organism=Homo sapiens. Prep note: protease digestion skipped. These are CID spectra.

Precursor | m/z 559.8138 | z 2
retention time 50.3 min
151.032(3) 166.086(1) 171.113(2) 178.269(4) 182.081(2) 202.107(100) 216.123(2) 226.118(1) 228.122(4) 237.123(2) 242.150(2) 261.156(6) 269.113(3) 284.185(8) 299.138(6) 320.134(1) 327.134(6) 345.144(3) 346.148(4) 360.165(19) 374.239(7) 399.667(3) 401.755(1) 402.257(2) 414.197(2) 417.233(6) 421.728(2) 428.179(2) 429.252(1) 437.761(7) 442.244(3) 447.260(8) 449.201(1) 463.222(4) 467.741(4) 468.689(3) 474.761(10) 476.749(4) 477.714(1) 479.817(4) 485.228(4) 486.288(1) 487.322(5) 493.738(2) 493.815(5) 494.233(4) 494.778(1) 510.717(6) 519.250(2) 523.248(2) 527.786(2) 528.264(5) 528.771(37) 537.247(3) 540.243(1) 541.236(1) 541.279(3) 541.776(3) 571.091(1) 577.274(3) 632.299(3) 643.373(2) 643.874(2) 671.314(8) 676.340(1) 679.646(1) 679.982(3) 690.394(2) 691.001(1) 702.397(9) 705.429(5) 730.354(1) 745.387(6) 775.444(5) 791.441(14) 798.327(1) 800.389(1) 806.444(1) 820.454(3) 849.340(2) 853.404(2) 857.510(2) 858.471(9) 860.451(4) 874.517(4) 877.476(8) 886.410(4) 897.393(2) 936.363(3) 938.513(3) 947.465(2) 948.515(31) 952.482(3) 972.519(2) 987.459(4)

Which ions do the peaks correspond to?
| m/z | ion |
|---|---|
| 261.156 | y_2 |
| 374.239 | y_3 |
| 487.322 | y_4 |
| 705.429 | y_6 |
| 820.454 | y_7 |
| 877.476 | y_8 |
| 948.515 | y_9 |
| 474.761 | y_9++ |
| 171.113 | b_2 |
| 242.150 | b_3 |
| 414.197 | b_5 |
| 632.299 | b_7 |
| 745.387 | b_8 |
| 858.471 | b_9 |
| 972.519 | b_10 |
| 860.451 | y_8-NH3 |

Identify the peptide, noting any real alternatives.
AVAGDFALINK
Confidence: almost certain
Also possible: none found